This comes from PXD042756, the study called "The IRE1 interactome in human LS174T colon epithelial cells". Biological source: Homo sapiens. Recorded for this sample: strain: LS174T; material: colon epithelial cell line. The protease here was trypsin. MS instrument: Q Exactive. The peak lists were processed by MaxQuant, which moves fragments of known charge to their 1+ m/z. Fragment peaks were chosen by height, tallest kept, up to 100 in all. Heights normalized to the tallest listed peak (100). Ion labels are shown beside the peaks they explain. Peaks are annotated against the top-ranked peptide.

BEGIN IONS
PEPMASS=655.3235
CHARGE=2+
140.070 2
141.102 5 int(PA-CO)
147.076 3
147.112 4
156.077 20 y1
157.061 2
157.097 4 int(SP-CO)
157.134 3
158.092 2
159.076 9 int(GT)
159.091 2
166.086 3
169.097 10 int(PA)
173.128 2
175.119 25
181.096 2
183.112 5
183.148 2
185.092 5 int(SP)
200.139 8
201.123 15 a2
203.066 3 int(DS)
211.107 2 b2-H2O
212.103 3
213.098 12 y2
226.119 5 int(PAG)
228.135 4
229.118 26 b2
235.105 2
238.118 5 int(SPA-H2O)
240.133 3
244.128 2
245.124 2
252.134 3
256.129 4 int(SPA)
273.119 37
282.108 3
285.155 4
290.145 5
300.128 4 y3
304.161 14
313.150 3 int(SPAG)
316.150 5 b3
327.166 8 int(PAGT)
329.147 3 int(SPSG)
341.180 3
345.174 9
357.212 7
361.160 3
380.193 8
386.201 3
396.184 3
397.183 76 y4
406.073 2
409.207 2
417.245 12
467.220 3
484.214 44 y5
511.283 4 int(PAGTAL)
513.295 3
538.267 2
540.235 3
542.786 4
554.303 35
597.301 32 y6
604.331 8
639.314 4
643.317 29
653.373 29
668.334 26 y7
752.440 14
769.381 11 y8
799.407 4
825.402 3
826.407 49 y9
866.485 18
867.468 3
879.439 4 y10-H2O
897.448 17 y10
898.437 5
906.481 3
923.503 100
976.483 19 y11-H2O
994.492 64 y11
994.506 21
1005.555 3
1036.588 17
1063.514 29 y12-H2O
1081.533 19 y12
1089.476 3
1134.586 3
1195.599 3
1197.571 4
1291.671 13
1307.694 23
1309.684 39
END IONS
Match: LDSPAGTALSPSGH (0.99)
Mods: none; Chemical formula: C55H88N16O21; Calculated monoisotopic mass: 1308.6310 Da; Intensity explained: 47%; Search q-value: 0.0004; Protein match: Pyrroline-5-carboxylate reductase 1, mitochondrial (PYCR1, P32322); Position in protein: 292-305; Taxon: Homo sapiens; Stretches of unproven order: L1-D2